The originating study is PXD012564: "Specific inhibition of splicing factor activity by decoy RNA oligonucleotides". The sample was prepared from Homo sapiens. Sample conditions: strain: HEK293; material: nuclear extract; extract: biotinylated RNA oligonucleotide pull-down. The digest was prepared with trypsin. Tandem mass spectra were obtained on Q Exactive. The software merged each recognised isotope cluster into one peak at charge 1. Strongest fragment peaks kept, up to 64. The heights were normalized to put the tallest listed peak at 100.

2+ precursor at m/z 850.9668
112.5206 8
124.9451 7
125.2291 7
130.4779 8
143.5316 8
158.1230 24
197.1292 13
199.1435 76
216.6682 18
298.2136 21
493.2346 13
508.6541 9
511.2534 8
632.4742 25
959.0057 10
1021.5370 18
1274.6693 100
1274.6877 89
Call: VVVEPVGPVGFKPETF
Match probability: 90%
Modified residues: none
Calculated monoisotopic mass: 1699.9185 Da
Precursor mass error: +0.3 ppm
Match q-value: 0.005
Residues the ladder does not order: P5-G7, P8-K12, P13-F16
Matched peaks: 197.1292 (PV internal) | 199.1435 (b2) | 298.2136 (b3) | 493.2346 (y4) | 1021.5370 (y9) | 1274.6693 (y12)